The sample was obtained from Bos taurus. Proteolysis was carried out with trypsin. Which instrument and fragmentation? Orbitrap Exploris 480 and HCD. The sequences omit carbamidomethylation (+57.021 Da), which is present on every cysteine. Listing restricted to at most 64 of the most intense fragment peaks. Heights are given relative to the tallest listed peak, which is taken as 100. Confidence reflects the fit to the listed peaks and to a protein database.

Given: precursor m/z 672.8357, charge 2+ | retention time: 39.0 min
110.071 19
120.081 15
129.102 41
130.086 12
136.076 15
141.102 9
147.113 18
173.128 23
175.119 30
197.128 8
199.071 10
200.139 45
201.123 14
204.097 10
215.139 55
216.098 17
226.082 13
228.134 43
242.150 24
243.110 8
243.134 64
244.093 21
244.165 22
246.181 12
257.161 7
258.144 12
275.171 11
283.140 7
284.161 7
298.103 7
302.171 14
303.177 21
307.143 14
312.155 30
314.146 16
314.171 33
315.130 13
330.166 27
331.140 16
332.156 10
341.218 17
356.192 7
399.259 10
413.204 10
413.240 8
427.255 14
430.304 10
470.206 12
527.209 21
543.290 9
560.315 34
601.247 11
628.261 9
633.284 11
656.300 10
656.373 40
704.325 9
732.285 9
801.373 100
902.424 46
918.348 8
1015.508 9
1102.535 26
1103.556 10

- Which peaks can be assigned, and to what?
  [(129.102, "y1-H2O"), (130.086, "y1-NH3"), (147.113, "y1"), (215.139, "a2"), (243.134, "b2"), (257.161, "y2-H2O"), (258.144, "y2-NH3"), (275.171, "y2"), (283.140, "internal PAN"), (302.171, "a3"), (312.155, "b3-H2O"), (315.130, "internal ANE"), (330.166, "b3"), (527.209, "internal PANED"), (633.284, "y5"), (704.325, "y6"), (801.373, "y7"), (902.424, "y8"), (1015.508, "y9"), (1102.535, "y10")]

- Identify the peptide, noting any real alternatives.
  LESITPANEDQK, confident